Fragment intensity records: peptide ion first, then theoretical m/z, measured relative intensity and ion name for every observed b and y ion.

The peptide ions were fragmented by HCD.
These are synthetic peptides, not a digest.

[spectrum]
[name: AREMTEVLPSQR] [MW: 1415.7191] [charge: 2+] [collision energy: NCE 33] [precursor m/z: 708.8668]
| m/z | intensity | annotation |
| ----- | ----- | ----- |
| 175.119 | 67 | y1 |
| 228.146 | 13 | b2 |
| 303.178 | 12 | y2 |
| 357.188 | 9 | b3 |
| 487.262 | 71 | y4 |
| 600.346 | 25 | y5 |
| 699.415 | 48 | y6 |
| 718.319 | 44 | b6 |
| 817.387 | 35 | b7 |
| 828.457 | 19 | y7 |
| 929.505 | 24 | y8 |
| 930.471 | 100 | b8 |
| 1060.546 | 22 | y9 |
| 1114.556 | 9 | b10 |
| 1189.588 | 47 | y10 |
| 1242.615 | 17 | b11 |

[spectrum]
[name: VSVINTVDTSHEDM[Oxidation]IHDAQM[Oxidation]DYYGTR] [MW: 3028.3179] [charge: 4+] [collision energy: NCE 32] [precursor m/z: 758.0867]
| m/z | intensity | annotation |
| ----- | ----- | ----- |
| 175.119 | 25 | y1 |
| 187.108 | 100 | b2 |
| 286.176 | 30 | b3 |
| 333.188 | 13 | y3 |
| 496.251 | 12 | y4 |
| 659.315 | 51 | y5 |
| 686.783 | 17 | y11++ |
| 743.325 | 9 | y12++ |
| 772.976 | 8 | y19+++ |
| 774.342 | 17 | y6 |
| 805.999 | 21 | y20+++ |
| 816.843 | 10 | y13++ |
| 839.681 | 27 | y21+++ |
| 845.365 | 6 | b22+++ |
| 874.356 | 10 | y14++ |
| 877.696 | 53 | y22+++ |
| 915.390 | 37 | y23+++ |
| 921.377 | 16 | y7 |
| 938.877 | 13 | y15++ |
| 948.413 | 10 | y24+++ |
| 977.424 | 8 | y25+++ |
| 1007.407 | 19 | y16++ |
| 1049.436 | 7 | y8 |
| 1050.923 | 13 | y17++ |
| 1101.447 | 16 | y18++ |
| 1120.473 | 25 | y9 |
| 1158.960 | 37 | y19++ |
| 1208.495 | 16 | y20++ |
| 1235.500 | 29 | y10 |
| 1259.018 | 9 | y21++ |
| 1316.040 | 9 | y22++ |
| 1372.559 | 15 | y11 |
| 1372.582 | 15 | y23++ |
| 1485.643 | 6 | y12 |

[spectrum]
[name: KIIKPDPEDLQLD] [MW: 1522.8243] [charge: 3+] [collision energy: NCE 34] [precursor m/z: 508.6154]
| m/z | intensity | annotation |
| ----- | ----- | ----- |
| 134.045 | 44 | y1 |
| 242.186 | 13 | b2 |
| 247.129 | 48 | y2 |
| 348.226 | 2 | b6++ |
| 355.270 | 24 | b3 |
| 375.187 | 1 | y3 |
| 396.753 | 1 | b7++ |
| 461.274 | 10 | b8++ |
| 483.365 | 10 | b4 |
| 518.787 | 100 | b9++ |
| 575.329 | 40 | b10++ |
| 580.418 | 1 | b5 |
| 639.359 | 16 | b11++ |
| 695.445 | 12 | b6 |
| 695.901 | 1 | b12++ |
| 921.540 | 5 | b8 |
| 1036.567 | 17 | b9 |
| 1149.651 | 11 | b10 |
| 1277.710 | 1 | b11 |

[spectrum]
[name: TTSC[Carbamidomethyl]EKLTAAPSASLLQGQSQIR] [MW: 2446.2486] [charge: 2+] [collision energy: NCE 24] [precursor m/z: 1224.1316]
| m/z | intensity | annotation |
| ----- | ----- | ----- |
| 175.119 | 12 | y1 |
| 503.294 | 4 | y4 |
| 579.208 | 8 | b5 |
| 631.352 | 2 | y5 |
| 688.374 | 15 | y6 |
| 707.303 | 12 | b6 |
| 816.419 | 10 | b16++ |
| 816.432 | 10 | y7 |
| 820.387 | 32 | b7 |
| 921.435 | 21 | b8 |
| 929.516 | 6 | y8 |
| 935.031 | 9 | y18++ |
| 992.472 | 32 | b9 |
| 1042.600 | 5 | y9 |
| 1063.509 | 76 | b10 |
| 1123.084 | 6 | y21++ |
| 1129.632 | 9 | y10 |
| 1200.670 | 3 | y11 |
| 1247.594 | 2 | b12 |
| 1318.631 | 6 | b13 |
| 1384.754 | 100 | y13 |
| 1405.663 | 2 | b14 |
| 1455.791 | 41 | y14 |
| 1526.828 | 20 | y15 |
| 1627.876 | 26 | y16 |
| 1631.831 | 4 | b16 |
| 1740.960 | 14 | y17 |

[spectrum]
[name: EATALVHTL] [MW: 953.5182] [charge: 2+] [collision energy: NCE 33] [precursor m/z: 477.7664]
| m/z | intensity | annotation |
| ----- | ----- | ----- |
| 132.102 | 90 | y1 |
| 201.087 | 34 | b2 |
| 233.150 | 37 | y2 |
| 370.208 | 100 | y3 |
| 469.277 | 39 | y4 |
| 582.361 | 79 | y5 |
| 653.398 | 57 | y6 |

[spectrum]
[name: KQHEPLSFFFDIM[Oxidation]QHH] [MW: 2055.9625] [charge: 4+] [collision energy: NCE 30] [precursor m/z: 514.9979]
| m/z | intensity | annotation |
| ----- | ----- | ----- |
| 156.077 | 100 | y1 |
| 197.614 | 1 | b3++ |
| 257.161 | 2 | b2 |
| 262.135 | 6 | b4++ |
| 284.618 | 6 | y4++ |
| 293.136 | 4 | y2 |
| 310.661 | 11 | b5++ |
| 341.160 | 16 | y5++ |
| 364.164 | 1 | y8+++ |
| 367.203 | 19 | b6++ |
| 394.220 | 9 | b3 |
| 398.674 | 4 | y6++ |
| 410.719 | 9 | b7++ |
| 421.194 | 9 | y3 |
| 472.208 | 9 | y7++ |
| 484.253 | 19 | b8++ |
| 512.243 | 10 | y12+++ |
| 523.262 | 13 | b4 |
| 545.742 | 12 | y8++ |
| 557.788 | 27 | b9++ |
| 568.230 | 25 | y4 |
| 619.277 | 5 | y9++ |
| 631.322 | 9 | b10++ |
| 662.793 | 10 | y10++ |
| 681.314 | 8 | y5 |
| 688.835 | 29 | b11++ |
| 719.335 | 1 | y11++ |
| 733.399 | 3 | b6 |
| 745.377 | 3 | b12++ |
| 767.861 | 3 | y12++ |
| 796.341 | 10 | y6 |
| 820.431 | 3 | b7 |
| 943.409 | 5 | y7 |
| 967.500 | 3 | b8 |
| 1090.477 | 2 | y8 |
| 1114.568 | 2 | b9 |

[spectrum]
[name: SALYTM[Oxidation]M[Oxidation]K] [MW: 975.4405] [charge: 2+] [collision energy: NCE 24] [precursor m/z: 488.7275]
| m/z | intensity | annotation |
| ----- | ----- | ----- |
| 147.113 | 5 | y1 |
| 159.076 | 46 | b2 |
| 272.160 | 41 | b3 |
| 294.148 | 4 | y2 |
| 353.151 | 5 | y5++ |
| 409.693 | 63 | y6++ |
| 435.224 | 5 | b4 |
| 441.184 | 9 | y3 |
| 445.212 | 5 | y7++ |
| 536.271 | 1 | b5 |
| 542.231 | 62 | y4 |
| 705.295 | 100 | y5 |
| 818.379 | 48 | y6 |
| 889.416 | 2 | y7 |

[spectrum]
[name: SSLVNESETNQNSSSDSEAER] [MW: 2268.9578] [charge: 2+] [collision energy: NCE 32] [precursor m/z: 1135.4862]
| m/z | intensity | annotation |
| ----- | ----- | ----- |
| 175.071 | 9 | b2 |
| 175.119 | 42 | y1 |
| 288.155 | 80 | b3 |
| 304.162 | 21 | y2 |
| 375.199 | 57 | y3 |
| 387.224 | 33 | b4 |
| 501.267 | 9 | b5 |
| 504.241 | 21 | y4 |
| 541.223 | 2 | y10++ |
| 591.273 | 100 | y5 |
| 630.309 | 25 | b6 |
| 706.300 | 27 | y6 |
| 717.341 | 5 | b7 |
| 793.332 | 47 | y7 |
| 846.384 | 4 | b8 |
| 880.364 | 55 | y8 |
| 885.356 | 2 | y16++ |
| 947.432 | 3 | b9 |
| 967.396 | 68 | y9 |
| 1061.475 | 3 | b10 |
| 1081.439 | 77 | y10 |
| 1189.533 | 5 | b11 |
| 1209.498 | 39 | y11 |
| 1303.576 | 2 | b12 |
| 1323.541 | 61 | y12 |
| 1424.588 | 86 | y13 |
| 1553.631 | 37 | y14 |
| 1640.663 | 63 | y15 |
| 1769.706 | 17 | y16 |
| 1883.749 | 29 | y17 |
| 1982.817 | 3 | y18 |

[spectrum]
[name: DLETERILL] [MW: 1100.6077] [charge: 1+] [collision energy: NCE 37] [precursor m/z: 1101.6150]
| m/z | intensity | annotation |
| ----- | ----- | ----- |
| 229.118 | 39 | b2 |
| 358.161 | 42 | b3 |
| 459.209 | 31 | b4 |
| 744.352 | 53 | b6 |
| 744.461 | 33 | y6 |
| 873.504 | 29 | y7 |
| 986.588 | 100 | y8 |

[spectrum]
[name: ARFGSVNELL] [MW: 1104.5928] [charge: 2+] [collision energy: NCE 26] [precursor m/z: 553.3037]
| m/z | intensity | annotation |
| ----- | ----- | ----- |
| 132.102 | 13 | y1 |
| 228.146 | 3 | b2 |
| 245.186 | 14 | y2 |
| 366.693 | 6 | b7++ |
| 431.214 | 36 | b8++ |
| 432.235 | 1 | b4 |
| 487.756 | 10 | b9++ |
| 519.267 | 2 | b5 |
| 618.336 | 13 | b6 |
| 732.379 | 16 | b7 |
| 861.421 | 100 | b8 |
| 974.505 | 23 | b9 |

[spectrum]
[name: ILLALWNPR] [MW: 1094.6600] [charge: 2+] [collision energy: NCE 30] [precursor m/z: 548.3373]
| m/z | intensity | annotation |
| ----- | ----- | ----- |
| 175.119 | 1 | y1 |
| 227.175 | 62 | b2 |
| 272.172 | 8 | y2 |
| 340.259 | 13 | b3 |
| 343.193 | 4 | y5++ |
| 378.711 | 1 | y6++ |
| 386.215 | 12 | y3 |
| 411.297 | 13 | b4 |
| 435.253 | 2 | y7++ |
| 524.381 | 1 | b5 |
| 572.294 | 46 | y4 |
| 685.378 | 45 | y5 |
| 710.460 | 1 | b6 |
| 756.415 | 72 | y6 |
| 824.503 | 1 | b7 |
| 869.499 | 100 | y7 |
| 982.583 | 11 | y8 |